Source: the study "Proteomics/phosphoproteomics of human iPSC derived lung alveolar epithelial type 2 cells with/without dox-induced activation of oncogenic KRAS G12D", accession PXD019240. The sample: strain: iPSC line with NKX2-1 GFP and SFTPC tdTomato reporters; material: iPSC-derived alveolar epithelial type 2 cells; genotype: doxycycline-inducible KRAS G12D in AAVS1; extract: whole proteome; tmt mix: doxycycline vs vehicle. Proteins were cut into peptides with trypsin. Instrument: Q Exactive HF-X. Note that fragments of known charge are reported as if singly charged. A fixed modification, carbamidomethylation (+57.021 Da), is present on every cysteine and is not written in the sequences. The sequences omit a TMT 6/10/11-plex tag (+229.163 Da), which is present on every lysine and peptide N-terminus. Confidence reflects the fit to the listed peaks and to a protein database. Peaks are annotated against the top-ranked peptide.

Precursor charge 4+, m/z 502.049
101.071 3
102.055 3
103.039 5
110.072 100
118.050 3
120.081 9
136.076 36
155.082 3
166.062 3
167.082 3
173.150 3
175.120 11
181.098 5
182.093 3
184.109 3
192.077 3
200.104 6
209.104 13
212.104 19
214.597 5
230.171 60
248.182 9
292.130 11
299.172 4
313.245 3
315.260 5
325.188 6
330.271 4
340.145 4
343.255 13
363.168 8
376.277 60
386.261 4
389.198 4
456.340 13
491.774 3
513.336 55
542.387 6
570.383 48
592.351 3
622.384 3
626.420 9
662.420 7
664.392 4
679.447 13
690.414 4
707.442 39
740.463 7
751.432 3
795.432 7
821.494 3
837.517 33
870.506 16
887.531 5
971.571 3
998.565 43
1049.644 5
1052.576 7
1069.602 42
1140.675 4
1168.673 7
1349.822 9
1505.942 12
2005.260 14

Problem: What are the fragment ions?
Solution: imm. Q 101.071; imm. H 110.072; imm. Y 136.076; internal PN-28 184.109; internal QA 200.104; internal PN 212.104; intact tag 230.171; internal YQ 292.130; internal QAV 299.172; a1 315.260; internal PNL 325.188; b1 343.255; internal YQA 363.168; y1 376.277; b2 456.340; y2 513.336; a3 542.387; b3 570.383; y3 626.420; a4 679.447; b4-17 690.414; b4 707.442; y4 740.463; y5 837.517; b5 870.506; b6 998.565; b7-17 1052.576; b7 1069.602; a8 1140.675; b8 1168.673

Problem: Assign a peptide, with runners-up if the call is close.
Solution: LLNHYQAVPNLHK (0.99)

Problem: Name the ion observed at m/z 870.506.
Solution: The signal at m/z 870.506 is annotated b5: the first 5 residues (LLNHY), charge 1+.